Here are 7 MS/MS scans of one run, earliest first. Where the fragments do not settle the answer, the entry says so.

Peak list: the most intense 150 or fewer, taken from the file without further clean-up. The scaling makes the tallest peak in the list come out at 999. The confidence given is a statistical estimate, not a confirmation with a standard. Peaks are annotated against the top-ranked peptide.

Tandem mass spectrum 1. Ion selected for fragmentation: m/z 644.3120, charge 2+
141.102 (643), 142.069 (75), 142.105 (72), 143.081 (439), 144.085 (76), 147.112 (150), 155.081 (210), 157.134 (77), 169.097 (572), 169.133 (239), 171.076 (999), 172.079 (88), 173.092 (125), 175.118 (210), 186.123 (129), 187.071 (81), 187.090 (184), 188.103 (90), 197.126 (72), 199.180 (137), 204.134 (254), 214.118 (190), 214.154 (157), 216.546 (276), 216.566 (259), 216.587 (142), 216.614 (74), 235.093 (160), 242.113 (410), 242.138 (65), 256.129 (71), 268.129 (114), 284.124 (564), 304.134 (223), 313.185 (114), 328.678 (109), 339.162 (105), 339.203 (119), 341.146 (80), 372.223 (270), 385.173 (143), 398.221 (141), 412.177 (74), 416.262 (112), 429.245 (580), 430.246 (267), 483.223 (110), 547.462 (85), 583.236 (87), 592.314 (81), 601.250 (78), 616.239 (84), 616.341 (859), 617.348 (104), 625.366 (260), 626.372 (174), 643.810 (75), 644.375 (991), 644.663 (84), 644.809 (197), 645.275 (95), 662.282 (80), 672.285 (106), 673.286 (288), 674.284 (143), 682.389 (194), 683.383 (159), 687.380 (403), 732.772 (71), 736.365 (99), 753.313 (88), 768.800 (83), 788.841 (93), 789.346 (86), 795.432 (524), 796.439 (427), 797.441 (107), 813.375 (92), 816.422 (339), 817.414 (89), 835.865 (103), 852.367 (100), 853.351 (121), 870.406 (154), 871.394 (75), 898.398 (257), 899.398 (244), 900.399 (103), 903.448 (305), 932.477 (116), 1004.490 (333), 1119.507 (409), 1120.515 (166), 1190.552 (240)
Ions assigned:
175.118: y_1 +R
616.341: y_6
687.380: y_7 +A
816.422: y_8 +E
903.448: y_9 +S
1004.490: y_10 +T
1119.507: y_11 +D
1190.552: y_12 +A
169.097: b_2 +PA
284.124: b_3 +D
385.173: b_4 +T
601.250: b_6 +SE
672.285: b_7 +A
583.236: b_6-H2O
141.102: a_2
256.129: a_3
339.203: internal-APGL
142.105: a_2 13C
617.348: y_6 13C
1120.515: y_11 13C
Call: PADTSEAPGLSSR
ID confidence: 99%
Error: -0.6 ppm; Specificity: one end was not made by the enzyme

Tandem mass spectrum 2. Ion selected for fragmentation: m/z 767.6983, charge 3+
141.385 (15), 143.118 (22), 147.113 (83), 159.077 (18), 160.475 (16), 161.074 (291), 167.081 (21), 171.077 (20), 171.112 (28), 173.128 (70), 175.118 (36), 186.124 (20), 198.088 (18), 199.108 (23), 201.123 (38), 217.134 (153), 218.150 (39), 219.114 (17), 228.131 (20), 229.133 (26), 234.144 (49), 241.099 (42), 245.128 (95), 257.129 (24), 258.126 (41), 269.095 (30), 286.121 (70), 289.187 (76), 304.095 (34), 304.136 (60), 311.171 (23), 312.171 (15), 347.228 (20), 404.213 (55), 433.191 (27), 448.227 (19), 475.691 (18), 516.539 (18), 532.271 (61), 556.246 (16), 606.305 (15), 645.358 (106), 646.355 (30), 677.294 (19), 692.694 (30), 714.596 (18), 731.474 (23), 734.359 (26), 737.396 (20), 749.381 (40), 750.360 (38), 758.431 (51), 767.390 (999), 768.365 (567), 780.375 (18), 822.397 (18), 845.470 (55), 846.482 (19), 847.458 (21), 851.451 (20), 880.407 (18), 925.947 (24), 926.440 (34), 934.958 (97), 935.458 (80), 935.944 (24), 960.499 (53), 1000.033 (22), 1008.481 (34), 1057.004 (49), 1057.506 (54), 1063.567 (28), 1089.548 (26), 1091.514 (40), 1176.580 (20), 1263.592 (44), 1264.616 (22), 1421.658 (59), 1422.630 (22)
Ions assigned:
147.113: y_1 +K
218.150: y_2 +A
289.187: y_3 +A
404.213: y_4 +D
532.271: y_5 +Q
645.358: y_6 +L
758.431: y_7 +L
845.470: y_8 +S
960.499: y_9 +D
1089.548: y_10 +E
1176.580: y_11 +S
1263.592: y_12 +S
1421.658: y_14 +GT
934.958: y_18^2
1008.481: y_19^2 +F
1057.004: y_20^2 +P
286.121: b_2 +(cam)-MP
433.191: b_3 +F
880.407: b_7
201.123: y_2-NH3
925.947: y_18-H2O^2
926.440: y_18-NH3^2
161.074: a_1
258.126: a_2
159.077: internal-GT
217.134: internal-PF-CO
245.128: internal-PF
311.171: internal-PVN
448.227: internal-PVNH
935.458: y_18^2 13C
1057.506: y_20^2 13C
Call: (cam)-MPFPVNHGTSSEDSLLQDAAK
ID confidence: 70%
Other possibilities: M(cam)PFPVNHGTSSEDSLLQDAAK (20%)
The site of the modification is ambiguous.

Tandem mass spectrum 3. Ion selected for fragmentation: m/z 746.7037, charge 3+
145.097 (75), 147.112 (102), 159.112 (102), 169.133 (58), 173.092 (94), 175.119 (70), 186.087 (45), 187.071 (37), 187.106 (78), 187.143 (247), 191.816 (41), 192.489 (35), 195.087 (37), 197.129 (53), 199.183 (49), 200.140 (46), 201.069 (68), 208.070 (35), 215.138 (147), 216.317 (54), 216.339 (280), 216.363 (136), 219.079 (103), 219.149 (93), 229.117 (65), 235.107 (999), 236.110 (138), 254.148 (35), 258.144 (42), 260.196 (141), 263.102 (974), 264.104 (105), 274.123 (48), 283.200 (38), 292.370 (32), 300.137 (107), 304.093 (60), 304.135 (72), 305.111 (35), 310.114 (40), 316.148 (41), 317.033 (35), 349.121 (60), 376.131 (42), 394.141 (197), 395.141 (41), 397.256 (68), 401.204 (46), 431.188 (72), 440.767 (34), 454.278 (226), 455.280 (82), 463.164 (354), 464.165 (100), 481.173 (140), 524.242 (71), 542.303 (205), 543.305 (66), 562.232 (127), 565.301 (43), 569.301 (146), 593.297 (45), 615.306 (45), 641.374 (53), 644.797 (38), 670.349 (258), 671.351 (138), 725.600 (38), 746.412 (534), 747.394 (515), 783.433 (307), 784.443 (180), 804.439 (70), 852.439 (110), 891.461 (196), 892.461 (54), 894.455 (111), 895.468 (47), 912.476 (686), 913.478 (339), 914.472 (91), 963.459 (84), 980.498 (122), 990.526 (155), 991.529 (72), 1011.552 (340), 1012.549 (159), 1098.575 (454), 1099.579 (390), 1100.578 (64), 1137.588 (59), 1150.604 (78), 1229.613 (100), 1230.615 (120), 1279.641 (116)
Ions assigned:
175.119: y_1 +R
542.303: y_5
641.374: y_6 +V
804.439: y_7 +Y
891.461: y_8 +S
990.526: y_9 +V
1137.588: y_10 +F
569.301: y_10^2
173.092: b_2 +TA
963.459: b_9
145.097: a_2
543.305: y_5 13C
892.461: y_8 13C
991.529: y_9 13C
Call: TAAKEEDAFHFVSYVPVNGR isolated at M+1
ID confidence: 90%

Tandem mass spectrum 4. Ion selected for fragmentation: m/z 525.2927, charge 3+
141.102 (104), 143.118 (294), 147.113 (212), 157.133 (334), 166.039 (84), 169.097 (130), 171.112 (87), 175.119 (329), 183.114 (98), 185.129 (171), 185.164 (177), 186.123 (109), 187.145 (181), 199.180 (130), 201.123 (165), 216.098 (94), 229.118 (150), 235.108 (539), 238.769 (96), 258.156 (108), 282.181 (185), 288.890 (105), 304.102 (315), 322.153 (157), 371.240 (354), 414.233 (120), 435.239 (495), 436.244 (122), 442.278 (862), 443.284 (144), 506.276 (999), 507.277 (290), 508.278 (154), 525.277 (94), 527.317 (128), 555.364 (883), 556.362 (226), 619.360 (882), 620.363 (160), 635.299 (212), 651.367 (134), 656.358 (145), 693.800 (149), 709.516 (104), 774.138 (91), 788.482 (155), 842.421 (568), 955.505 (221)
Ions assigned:
175.119: y_1 +R
322.153: y_2 +M(ox)
435.239: y_3 +L
506.276: y_4 +A
619.360: y_5 +L
171.112: b_1 +(cam)-L
414.233: b_3 +KD
527.317: b_4 +L
656.358: b_5 +E
842.421: b_7 +EG
955.505: b_8 +I
258.156: y_2-CH4SO
371.240: y_3-CH4SO
442.278: y_4-CH4SO
555.364: y_5-CH4SO
282.181: b_2-NH3
141.102: b_2-H2O^2
143.118: a_1
157.133: internal-LA-CO
185.129: internal-LA
201.123: internal-DL-CO
229.118: internal-DL
436.244: y_3 13C
443.284: y_4-CH4SO 13C
507.277: y_4 13C
508.278: y_4 13C2
620.363: y_5 13C
Call: (cam)-LKDLEEGILALM(ox)R
ID confidence: 70%
Other possibilities: LK(cam)DLEEGILALM(ox)R (20%); another sequence or form (10%)
The site of the modification is ambiguous.

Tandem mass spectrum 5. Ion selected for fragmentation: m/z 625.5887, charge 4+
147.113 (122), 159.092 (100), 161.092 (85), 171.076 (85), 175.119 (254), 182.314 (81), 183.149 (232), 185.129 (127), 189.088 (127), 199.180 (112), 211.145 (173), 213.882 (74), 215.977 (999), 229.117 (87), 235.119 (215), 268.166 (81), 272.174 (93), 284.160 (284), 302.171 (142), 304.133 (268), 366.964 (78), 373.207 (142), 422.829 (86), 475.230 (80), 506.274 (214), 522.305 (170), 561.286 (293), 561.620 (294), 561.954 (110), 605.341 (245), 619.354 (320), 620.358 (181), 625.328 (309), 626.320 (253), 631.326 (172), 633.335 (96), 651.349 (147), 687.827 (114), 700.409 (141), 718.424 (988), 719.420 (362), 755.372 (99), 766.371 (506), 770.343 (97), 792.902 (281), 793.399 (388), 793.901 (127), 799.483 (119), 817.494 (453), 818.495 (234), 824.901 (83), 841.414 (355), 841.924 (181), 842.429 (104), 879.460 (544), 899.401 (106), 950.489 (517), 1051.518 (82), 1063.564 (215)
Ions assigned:
175.119: y_1 +R
475.230: y_4 +ENG
631.326: y_5 +R
687.827: y_12^2
792.902: y_14^2 +PL
561.286: y_15^3 +P
605.341: b_6
718.424: b_7 +L
817.494: b_8 +V
700.409: b_7-H2O
799.483: b_8-H2O
268.166: internal-PLG
506.274: internal-PHSLA
619.354: internal-PHSLAL
561.620: y_15^3 13C
561.954: y_15^3 13C2
620.358: internal-PHSLAL 13C
793.399: y_14^2 13C
793.901: y_14^2 13C2
818.495: b_8 13C
Call: VPHSLALVPPLGQLC(cam)VADRENGR isolated at M+1
ID confidence: 90%

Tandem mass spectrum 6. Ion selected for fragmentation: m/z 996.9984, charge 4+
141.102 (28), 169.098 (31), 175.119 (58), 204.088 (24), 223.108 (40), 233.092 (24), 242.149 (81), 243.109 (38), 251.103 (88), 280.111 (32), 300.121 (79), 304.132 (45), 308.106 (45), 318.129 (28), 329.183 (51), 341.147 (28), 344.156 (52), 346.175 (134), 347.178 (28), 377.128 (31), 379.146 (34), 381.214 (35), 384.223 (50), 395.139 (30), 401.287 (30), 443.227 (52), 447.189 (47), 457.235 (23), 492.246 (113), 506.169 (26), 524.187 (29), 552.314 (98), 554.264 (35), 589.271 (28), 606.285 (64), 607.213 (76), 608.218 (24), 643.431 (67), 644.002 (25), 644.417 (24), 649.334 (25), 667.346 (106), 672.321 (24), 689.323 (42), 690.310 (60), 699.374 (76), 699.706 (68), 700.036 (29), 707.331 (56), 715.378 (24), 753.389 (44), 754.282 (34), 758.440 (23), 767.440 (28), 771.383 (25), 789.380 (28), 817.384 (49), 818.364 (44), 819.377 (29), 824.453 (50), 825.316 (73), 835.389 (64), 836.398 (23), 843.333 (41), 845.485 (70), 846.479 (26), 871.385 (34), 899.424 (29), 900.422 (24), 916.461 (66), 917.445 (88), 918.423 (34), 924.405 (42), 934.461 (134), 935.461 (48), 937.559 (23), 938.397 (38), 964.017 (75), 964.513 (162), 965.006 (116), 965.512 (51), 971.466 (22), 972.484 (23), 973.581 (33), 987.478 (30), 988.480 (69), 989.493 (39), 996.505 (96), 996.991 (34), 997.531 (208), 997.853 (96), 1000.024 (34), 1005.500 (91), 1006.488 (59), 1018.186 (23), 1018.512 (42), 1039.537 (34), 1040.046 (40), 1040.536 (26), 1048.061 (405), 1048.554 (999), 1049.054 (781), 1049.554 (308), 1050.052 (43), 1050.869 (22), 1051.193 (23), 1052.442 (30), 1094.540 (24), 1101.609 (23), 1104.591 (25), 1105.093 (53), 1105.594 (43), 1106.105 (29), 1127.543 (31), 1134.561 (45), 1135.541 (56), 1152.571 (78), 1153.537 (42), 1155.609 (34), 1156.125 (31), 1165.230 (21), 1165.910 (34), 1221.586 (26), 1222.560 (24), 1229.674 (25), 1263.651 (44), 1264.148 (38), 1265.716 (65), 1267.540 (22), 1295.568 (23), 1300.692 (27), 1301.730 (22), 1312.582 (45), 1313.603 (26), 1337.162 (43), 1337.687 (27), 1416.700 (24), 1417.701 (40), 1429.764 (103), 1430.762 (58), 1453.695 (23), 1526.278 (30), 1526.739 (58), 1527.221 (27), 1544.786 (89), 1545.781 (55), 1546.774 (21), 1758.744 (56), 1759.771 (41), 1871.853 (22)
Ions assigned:
175.119: y_1 +R
401.287: y_3 +LL
758.440: y_6 +DLE
845.485: y_7 +S
973.581: y_8 +K
1101.609: y_9 +Q
1229.674: y_10 +Q
1429.764: y_12 +EA
715.378: y_12^2
1544.786: y_13 +N(deam)
964.513: y_17^2
1000.024: y_18^2 +A
1048.554: y_19^2 +P
699.374: y_19^3
1105.093: y_20^2 +I
1155.609: y_21^2 +T
1263.651: y_23^2 +SE
1526.278: y_27^2
1050.869: y_28^3 +V
1165.230: y_31^3 +NTQ
251.103: b_2 +YS
492.246: b_4 +IQ
606.285: b_5 +N
707.331: b_6 +T
835.389: b_7 +Q
934.461: b_8 +V
1005.500: b_9 +A
1152.571: b_10 +F
1312.582: b_11 +C(cam)
1039.537: y_19-H2O^2
233.092: b_2-H2O
346.175: b_3-H2O
589.271: b_5-NH3
689.323: b_6-H2O
690.310: b_6-NH3
817.384: b_7-H2O
818.364: b_7-NH3
916.461: b_8-H2O
917.445: b_8-NH3
987.478: b_9-H2O
988.480: b_9-NH3
1134.561: b_10-H2O
1135.541: b_10-NH3
1295.568: b_11-NH3
1759.771: b_15-NH3
1871.853: b_16-H2O
223.108: a_2
996.991: precursor^4
141.102: internal-PA-CO
169.098: internal-PA
242.149: internal-IQ
243.109: internal-QN
280.111: internal-FC(cam)-CO
300.121: internal-SET-H2O
308.106: internal-FC(cam)
318.129: internal-SET
329.183: internal-SIQ
344.156: internal-QNT
377.128: internal-C(cam)FS-H2O
379.146: internal-AFC(cam)
384.223: internal-PTGK
395.139: internal-C(cam)FS
443.227: internal-SIQN
552.314: internal-PAPTGK
347.178: b_3-H2O 13C
699.706: y_19^3 13C
700.036: y_19^3 13C2
836.398: b_7 13C
935.461: b_8 13C
965.006: y_17^2 13C
965.512: y_17^2 13C2
1040.046: y_19-H2O^2 13C
1049.054: y_19^2 13C
1049.554: y_19^2 13C2
1050.052: y_19^2 13C3
1105.594: y_20^2 13C
1106.105: y_20^2 13C2
1264.148: y_23^2 13C
1430.762: y_12 13C
1545.781: y_13 13C
1546.774: y_13 13C2
Call: YSIQNTQVAFC(cam)FSETIPAPTGKN(deam)EAQQKSDLELLR
ID confidence: 95%
Error: +1.8 ppm

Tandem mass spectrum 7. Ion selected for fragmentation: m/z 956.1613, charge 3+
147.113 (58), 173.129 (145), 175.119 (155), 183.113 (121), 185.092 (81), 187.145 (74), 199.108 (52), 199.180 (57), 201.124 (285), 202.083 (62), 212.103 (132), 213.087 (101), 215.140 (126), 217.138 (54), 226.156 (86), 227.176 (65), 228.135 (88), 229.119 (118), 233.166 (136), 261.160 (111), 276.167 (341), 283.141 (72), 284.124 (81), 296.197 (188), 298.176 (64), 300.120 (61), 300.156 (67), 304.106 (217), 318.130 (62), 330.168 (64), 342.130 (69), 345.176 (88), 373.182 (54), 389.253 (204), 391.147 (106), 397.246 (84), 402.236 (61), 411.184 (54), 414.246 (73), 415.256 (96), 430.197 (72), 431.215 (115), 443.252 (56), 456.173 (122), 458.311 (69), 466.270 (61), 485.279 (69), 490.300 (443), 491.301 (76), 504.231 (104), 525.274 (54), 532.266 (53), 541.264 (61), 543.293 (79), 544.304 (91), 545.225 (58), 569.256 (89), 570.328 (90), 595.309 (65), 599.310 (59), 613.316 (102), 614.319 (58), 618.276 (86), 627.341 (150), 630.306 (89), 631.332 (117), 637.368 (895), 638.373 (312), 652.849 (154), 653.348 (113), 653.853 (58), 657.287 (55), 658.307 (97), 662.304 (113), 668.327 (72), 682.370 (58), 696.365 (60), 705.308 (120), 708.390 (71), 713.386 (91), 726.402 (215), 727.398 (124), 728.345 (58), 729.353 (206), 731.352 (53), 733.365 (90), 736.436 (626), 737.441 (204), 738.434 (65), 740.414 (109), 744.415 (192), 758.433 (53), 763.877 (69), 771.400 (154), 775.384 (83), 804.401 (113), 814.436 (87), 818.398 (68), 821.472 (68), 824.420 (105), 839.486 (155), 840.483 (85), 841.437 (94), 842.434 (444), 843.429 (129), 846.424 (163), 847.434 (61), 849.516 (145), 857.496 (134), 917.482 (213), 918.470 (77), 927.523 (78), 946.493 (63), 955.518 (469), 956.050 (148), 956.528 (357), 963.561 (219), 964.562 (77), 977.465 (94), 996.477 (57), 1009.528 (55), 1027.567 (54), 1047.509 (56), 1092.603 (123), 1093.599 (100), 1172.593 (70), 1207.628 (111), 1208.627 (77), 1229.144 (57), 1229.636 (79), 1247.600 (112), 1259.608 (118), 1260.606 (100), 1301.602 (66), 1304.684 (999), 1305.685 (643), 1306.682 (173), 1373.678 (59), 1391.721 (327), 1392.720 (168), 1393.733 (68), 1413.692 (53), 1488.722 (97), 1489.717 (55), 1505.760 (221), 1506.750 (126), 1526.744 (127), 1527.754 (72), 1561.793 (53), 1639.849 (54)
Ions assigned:
175.119: y_1 +R
276.167: y_2 +T
389.253: y_3 +I
490.300: y_4 +T
637.368: y_5 +F
736.436: y_6 +V
849.516: y_7 +L
963.561: y_8 +N
1092.603: y_9 +E
1207.628: y_10 +D
1304.684: y_11 +P
652.849: y_11^2
1391.721: y_12 +S
696.365: y_12^2
1505.760: y_13 +N
201.124: b_2 +VT
415.256: b_4 +LT
631.332: b_6 +TD
744.415: b_7 +L
857.496: b_8 +L
1561.793: b_15
595.309: y_10-H2O^2
1488.722: y_13-NH3
996.477: y_18-NH3^2
183.113: b_2-H2O
296.197: b_3-H2O
397.246: b_4-H2O
613.316: b_6-H2O
726.402: b_7-H2O
839.486: b_8-H2O
1027.567: b_10-H2O
173.129: a_2
185.092: internal-SP
187.145: internal-TL-CO
199.180: internal-LL-CO
202.083: internal-NS
213.087: internal-PD
215.140: internal-TL
227.176: internal-LL
228.135: internal-LN
229.119: internal-DL
300.120: internal-SPD
318.130: internal-TTD
330.168: internal-TDL
342.130: internal-PDE
391.147: internal-STSD
430.197: internal-SDLN
431.215: internal-LTTD
443.252: internal-TDLL
456.173: internal-PDEN
569.256: internal-PDENL
668.327: internal-PDENLV
491.301: y_4 13C
614.319: b_6-H2O 13C
638.373: y_5 13C
653.348: y_11^2 13C
653.853: y_11^2 13C2
737.441: y_6 13C
840.483: b_8-H2O 13C
964.562: y_8 13C
1093.599: y_9 13C
1208.627: y_10 13C
1305.685: y_11 13C
1306.682: y_11 13C2
1392.720: y_12 13C
1393.733: y_12 13C2
1489.717: y_13-NH3 13C
Call: VTLTTDLLSTSDLNSPDENLVFTITR isolated at M+1
ID confidence: 99%

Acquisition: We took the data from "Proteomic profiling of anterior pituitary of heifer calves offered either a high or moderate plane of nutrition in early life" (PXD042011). Sampled organism(s): Bos taurus. Conditions of this sample: material: anterior pituitary; time: 21 weeks of age. The peptides result from digestion with trypsin. The peptide ions were fragmented by HCD; the mass spectrometer was Q Exactive HF.